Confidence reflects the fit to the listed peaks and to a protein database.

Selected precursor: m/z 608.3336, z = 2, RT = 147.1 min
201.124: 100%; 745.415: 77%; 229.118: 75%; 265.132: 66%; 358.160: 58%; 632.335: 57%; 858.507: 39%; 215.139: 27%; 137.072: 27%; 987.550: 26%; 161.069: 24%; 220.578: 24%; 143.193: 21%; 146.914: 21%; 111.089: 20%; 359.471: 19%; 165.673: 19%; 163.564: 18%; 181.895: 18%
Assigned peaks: y(5) = 632.335, y(6) +I = 745.415, y(7) +I = 858.507, y(8) +E = 987.550, b(2) +DL = 229.118, b(3) +E = 358.160, a(2) = 201.124
Candidate sequences: {"DLEIISQELR": 0.90}
Modified residues: none | Error: +1.6 ppm | Intensity explained: 59% | Bonds covered: 4 of 9 | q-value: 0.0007 | Source protein: Obg-like ATPase 1 (LOC112285174, A9TD27) | Protein's organism: Physcomitrium patens | Order not fixed by the main ion series: D1-L2, S6-R10

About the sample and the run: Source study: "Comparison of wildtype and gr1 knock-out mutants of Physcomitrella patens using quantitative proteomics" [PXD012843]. Organism: Physcomitrium patens. The sample: material: protonema; treatment: low light; mixed genotypes: wild type background (plastid roGFP2 sensor line) and gr1 knockout. The digestion used trypsin. Setup: Q Exactive, HCD.